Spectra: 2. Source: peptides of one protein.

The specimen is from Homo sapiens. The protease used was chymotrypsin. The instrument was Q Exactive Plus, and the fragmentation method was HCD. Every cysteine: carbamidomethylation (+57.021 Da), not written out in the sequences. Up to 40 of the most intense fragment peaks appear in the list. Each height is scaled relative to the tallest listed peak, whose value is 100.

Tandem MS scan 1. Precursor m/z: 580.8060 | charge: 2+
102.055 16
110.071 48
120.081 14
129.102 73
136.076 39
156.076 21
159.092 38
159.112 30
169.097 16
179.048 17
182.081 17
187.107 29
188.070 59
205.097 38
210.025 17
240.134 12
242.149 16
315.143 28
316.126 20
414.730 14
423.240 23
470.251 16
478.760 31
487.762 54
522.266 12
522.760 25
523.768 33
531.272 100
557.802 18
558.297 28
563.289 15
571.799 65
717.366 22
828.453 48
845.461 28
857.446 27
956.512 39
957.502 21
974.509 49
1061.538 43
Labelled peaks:
205.10 y1 +W
717.37 y5
845.46 y6 +K
423.24 y6++
974.51 y7 +E
487.76 y7++
1061.54 y8 +S
531.27 y8++
187.11 b2 +VS
828.45 b7
414.73 b7++
956.51 b8 +Q
478.76 b8++
315.14 y2-H2O
316.13 y2-NH3
522.27 y8-H2O++
522.76 y8-NH3++
169.10 b2-H2O
470.25 b8-NH3++
159.11 a2
571.80 precursor-H2O++
102.06 imm. E
159.09 imm. W
Rank 1: VSEKRVEQW
Match probability: 0.99
Runners-up: -

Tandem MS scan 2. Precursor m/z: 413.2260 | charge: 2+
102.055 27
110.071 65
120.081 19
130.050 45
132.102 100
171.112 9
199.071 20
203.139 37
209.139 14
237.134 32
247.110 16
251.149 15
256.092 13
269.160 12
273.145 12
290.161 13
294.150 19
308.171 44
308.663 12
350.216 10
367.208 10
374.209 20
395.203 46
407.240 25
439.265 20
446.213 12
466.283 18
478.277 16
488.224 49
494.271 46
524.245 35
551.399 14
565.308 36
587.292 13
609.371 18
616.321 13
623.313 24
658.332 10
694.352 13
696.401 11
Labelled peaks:
132.10 y1 +L
203.14 y2 +A
439.27 y4 +HV
609.37 y6 +GI
696.40 y7 +S
130.05 b1 +(ac)-S
524.25 b5
623.31 b6 +V
694.35 b7 +A
199.07 b2-H2O
256.09 b3-H2O
102.06 a1
171.11 int. GI
209.14 int. HV-CO
237.13 int. HV
251.15 int. IH
308.17 int. GIH
350.22 int. IHV
395.20 int. SGIH
407.24 int. GIHV
110.07 imm. H
Rank 1: (ac)-SSGIHVAL
Match probability: 0.99
Runners-up: -

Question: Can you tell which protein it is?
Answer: Carbonyl reductase [NADPH] 1 (CBR1, P16152).

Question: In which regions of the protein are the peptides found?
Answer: SSGIHVAL (2-9), VSEKRVEQW (269-277).

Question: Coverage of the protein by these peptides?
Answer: Coverage by residue: 17 of 277 (6%).